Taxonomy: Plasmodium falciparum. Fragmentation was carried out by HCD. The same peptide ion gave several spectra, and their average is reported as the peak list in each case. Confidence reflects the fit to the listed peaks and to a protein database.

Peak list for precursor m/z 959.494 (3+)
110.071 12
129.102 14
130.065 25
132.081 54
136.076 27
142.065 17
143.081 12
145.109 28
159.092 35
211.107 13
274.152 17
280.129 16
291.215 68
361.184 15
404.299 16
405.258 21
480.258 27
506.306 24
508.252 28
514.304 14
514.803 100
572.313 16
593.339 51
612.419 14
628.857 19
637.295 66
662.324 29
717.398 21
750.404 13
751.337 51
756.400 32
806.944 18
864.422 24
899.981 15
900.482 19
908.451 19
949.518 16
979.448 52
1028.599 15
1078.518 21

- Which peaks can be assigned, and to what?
  Imm-Y (136.076), intact tag (145.109), Imm-W (159.092), b1 (274.152), y1 (291.215), b2 (361.184), y2 (405.258), a3 (480.258), y3 (506.306), b3 (508.252), y6(2+) (514.803), y7(2+) (572.313), y4 (593.339), y8(2+) (628.857), b4 (637.295), y10(2+) (750.404), b5 (751.337), y5 (756.400), y11(2+) (806.944), b6 (864.422), y12(2+) (899.981), y12(2+) iso1 (900.482), y13(2+) (949.518), b7 (979.448), y6 (1028.599), b8 (1078.518)

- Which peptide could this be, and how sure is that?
  [iTRAQ4plex]-ESFENLDVWINEIDK[iTRAQ4plex]YSTNK[iTRAQ4plex], probability 99%

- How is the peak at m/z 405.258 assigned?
  At m/z 405.258: y2, corresponding to the last 2 residues (NK), charge 1+.

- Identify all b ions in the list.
  b1, b2, b3, b4, b5, b6, b7 and b8.